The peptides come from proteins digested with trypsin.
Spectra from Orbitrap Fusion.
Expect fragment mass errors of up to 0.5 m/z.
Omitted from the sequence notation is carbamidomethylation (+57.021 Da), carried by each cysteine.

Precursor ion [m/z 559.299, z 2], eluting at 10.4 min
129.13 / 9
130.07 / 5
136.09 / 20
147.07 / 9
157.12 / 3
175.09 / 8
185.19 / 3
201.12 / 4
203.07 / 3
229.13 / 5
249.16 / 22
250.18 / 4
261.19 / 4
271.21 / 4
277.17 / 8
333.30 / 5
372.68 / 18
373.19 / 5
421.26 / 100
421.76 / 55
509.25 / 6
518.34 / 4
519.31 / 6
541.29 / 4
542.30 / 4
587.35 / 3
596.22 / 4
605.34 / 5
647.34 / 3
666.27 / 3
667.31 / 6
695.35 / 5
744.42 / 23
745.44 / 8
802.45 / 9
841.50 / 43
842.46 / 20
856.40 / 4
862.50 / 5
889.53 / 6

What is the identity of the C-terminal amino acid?
Lysine (K)

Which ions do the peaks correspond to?
129.13 is y1-H2O+, 136.09 is imm(Y), 147.07 is y1+, 229.13 is y2-NH3+, 249.16 is a2+, 277.17 is b2+, 333.30 is y3+, 372.68 is y7++, 421.26 is y8++, 519.31 is y5+, 647.34 is y6+, 744.42 is y7+, 745.44 is y7+ isotope, 841.50 is y8+, 842.46 is y8+ isotope

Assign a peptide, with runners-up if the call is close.
LYPPQADSVK
Chance of being right: 99%

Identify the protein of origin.
ATP-dependent DNA helicase Hel308 (hel308, A9A311), residues 24 to 33.

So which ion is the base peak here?
The peak at m/z 421.26 belongs to y8++, i.e. the last 8 residues (PPQADSVK), charge 2+.

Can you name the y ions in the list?
y1, y3, y5, y6, y7 and y8.